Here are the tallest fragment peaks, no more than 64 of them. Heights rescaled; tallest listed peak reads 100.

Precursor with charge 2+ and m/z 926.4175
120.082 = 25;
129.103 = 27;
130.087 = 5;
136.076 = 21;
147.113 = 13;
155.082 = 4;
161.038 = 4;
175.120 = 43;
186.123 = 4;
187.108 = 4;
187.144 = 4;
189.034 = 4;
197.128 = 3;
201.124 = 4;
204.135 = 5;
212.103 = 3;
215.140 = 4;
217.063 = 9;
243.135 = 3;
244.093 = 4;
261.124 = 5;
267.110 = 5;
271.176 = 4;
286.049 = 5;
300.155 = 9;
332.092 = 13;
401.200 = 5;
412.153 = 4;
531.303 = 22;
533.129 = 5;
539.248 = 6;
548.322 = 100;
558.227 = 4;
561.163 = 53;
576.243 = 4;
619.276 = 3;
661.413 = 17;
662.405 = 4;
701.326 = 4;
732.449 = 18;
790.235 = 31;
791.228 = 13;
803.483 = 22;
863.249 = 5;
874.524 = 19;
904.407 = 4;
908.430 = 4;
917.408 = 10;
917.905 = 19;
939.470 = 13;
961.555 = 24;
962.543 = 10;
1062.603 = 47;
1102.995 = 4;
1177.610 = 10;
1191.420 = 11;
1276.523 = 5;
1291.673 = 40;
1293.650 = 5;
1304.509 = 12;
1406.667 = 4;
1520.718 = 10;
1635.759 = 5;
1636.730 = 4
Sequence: M[Oxidation]S[Dehydrated]DNDNDTSAAAIPYIR [0.80]; alternatively M[Oxidation]SD[Dehydrated]NDNDTSAAAIPYIR [0.05]
Assigned peaks, taking the likeliest candidate:
m/z 136.076: immonium Y
m/z 175.120: y1
m/z 217.063: b2
m/z 261.124: internal PY
m/z 271.176: y2-NH3
m/z 332.092: b3
m/z 531.303: y4-NH3
m/z 548.322: y4
m/z 561.163: b5
m/z 661.413: y5
m/z 732.449: y6
m/z 790.235: b7
m/z 803.483: y7
m/z 874.524: y8
m/z 917.408: p-H2O 2+
m/z 917.905: p-NH3 2+
m/z 961.555: y9
m/z 1062.603: y10
m/z 1177.610: y11
m/z 1191.420: b12
m/z 1276.523: a13
m/z 1291.673: y12
m/z 1304.509: b13
m/z 1520.718: y14
m/z 1635.759: y15

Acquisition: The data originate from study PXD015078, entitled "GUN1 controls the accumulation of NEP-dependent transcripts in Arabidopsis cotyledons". The sample derives from Arabidopsis thaliana. Experimental condition: strain: Col-0; genotype: wild type; material: seedlings (cotyledons); treatment: none (no lincomycin); time: 6 days after sowing; extract: soluble protein fraction. The proteins underwent trypsin digestion. What were the spectra measured on? Q Exactive.